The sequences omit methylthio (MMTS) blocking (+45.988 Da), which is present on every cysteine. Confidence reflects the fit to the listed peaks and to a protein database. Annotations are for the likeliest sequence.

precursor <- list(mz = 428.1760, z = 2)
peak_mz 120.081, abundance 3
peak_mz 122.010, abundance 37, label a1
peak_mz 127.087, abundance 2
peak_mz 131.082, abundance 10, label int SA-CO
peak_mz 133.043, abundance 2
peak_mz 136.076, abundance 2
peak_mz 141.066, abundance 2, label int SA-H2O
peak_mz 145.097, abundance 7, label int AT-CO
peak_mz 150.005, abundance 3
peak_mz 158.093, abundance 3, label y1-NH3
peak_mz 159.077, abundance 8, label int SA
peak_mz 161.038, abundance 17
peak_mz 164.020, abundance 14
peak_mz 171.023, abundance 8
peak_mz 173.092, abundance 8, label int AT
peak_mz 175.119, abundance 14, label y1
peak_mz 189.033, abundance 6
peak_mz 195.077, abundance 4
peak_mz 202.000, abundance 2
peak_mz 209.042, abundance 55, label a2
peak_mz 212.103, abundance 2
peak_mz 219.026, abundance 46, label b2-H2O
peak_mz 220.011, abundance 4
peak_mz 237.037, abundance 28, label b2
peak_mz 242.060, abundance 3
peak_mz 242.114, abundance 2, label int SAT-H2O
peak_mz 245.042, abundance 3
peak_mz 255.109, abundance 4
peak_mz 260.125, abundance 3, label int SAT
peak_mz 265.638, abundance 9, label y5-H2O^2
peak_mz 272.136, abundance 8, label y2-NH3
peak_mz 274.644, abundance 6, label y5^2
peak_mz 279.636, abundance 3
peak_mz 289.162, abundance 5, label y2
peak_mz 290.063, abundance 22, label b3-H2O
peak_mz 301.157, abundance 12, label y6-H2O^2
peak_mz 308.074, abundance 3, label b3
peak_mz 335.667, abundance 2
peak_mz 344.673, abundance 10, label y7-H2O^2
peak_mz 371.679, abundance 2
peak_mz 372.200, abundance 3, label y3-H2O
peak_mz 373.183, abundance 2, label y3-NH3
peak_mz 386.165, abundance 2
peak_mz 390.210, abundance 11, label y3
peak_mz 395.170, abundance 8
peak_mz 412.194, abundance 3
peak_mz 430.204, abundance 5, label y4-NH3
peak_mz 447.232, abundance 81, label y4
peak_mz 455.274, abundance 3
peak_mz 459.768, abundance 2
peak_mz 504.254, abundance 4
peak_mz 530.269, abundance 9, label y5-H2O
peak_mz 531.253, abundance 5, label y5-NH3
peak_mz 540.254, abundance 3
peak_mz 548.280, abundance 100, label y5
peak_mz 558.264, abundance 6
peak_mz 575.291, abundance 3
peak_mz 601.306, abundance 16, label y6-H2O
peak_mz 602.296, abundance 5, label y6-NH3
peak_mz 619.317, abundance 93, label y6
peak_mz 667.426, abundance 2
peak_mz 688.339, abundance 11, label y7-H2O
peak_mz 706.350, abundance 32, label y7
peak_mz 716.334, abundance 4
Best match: CSATGTNR
Conf.: 0.99
Modified residues: only the fixed ones
Monoisotopic mass: 854.3375 Da
Mass error: -0.0 ppm
Matched intensity: 84%
Bond coverage: 7 of 7
Taxon: Achromobacter lyticus
Neutral mass: 854.337 Da
Specificity: one end was not made by the enzyme
Order not fixed by the main ion series: none

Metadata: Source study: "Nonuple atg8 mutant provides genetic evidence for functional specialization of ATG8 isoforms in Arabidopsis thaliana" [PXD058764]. The sample derives from Arabidopsis thaliana. Sample conditions: strain: Col-0; material: seedlings, 7-day-old; extract: streptavidin pull-down of biotinylated proteins, on-bead trypsin digest. enzyme=trypsin. The instrument was Orbitrap Exploris 480, and the fragmentation method was HCD.